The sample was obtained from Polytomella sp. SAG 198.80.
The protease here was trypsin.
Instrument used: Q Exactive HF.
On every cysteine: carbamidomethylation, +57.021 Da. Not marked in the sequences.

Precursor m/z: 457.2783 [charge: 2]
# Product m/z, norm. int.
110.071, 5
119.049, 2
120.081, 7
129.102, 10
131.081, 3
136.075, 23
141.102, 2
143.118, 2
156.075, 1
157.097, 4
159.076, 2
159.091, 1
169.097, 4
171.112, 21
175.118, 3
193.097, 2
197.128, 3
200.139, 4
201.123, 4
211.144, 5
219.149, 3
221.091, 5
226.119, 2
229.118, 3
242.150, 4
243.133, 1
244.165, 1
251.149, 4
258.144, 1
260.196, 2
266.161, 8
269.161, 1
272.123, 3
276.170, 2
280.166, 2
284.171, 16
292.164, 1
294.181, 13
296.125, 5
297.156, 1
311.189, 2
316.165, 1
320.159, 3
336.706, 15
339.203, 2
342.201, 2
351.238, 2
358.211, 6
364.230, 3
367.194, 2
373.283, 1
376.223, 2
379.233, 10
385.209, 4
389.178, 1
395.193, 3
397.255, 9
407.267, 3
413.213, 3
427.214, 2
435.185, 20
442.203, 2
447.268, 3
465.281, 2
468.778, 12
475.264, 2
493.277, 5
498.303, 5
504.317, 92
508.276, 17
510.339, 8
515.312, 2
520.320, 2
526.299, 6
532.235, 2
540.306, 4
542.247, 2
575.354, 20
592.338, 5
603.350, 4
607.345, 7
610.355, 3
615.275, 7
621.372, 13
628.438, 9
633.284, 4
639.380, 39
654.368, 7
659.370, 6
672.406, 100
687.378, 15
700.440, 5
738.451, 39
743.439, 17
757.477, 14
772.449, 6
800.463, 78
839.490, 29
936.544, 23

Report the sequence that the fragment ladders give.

The precursor at m/z 457.2783, charge 2+, has a neutral mass of 912.542 Da.

We read the y series from the C-terminus, starting from water plus a proton (19.018):
y2 294.181: +275.163 = maybe F + K; order not shown
y3 407.267: +113.086 = L/I
y4 504.317: +97.050 = P
y5 575.354: +71.037 = A
y6 672.406: +97.052 = P
y7 743.439: +71.033 = A
y8 800.463: +57.024 = G
The gap from the last y ion to the whole peptide (MH+) is 113.09, which corresponds to L/I

b ions in order from the N-terminus, measured from a proton (1.007):
b2 171.112: +170.105 = maybe A + V, or G + L/I; order not shown
b3 242.150: +71.038 = A
b4 339.203: +97.053 = P

Reading, N- to C-terminus: LGAPAPL(275.163 Da) (unresolved stretches are given as masses). Each L may be isoleucine.

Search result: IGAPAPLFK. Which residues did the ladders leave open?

The gap of 275.163 is FK, calculated 275.163.
Its calculated mass is 912.543 Da, and the precursor gives 912.542.

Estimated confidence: 0.99
Fragment matches: 294.181 y2+; 407.267 y3+; 504.317 y4+; 575.354 y5+; 672.406 y6+; 336.706 y6++; 743.439 y7+; 800.463 y8+; 171.112 b2+; 242.150 b3+; 339.203 b4+; 129.102 y1-H2O+; 276.170 y2-H2O+; 143.118 a2+; 141.102 internal AP-CO; 169.097 internal AP; 211.144 internal PL; 226.119 internal GAP; 297.156 internal GAPA; 358.211 internal PLF; 379.233 internal PAPL; 526.299 internal PAPLF; 120.081 imm F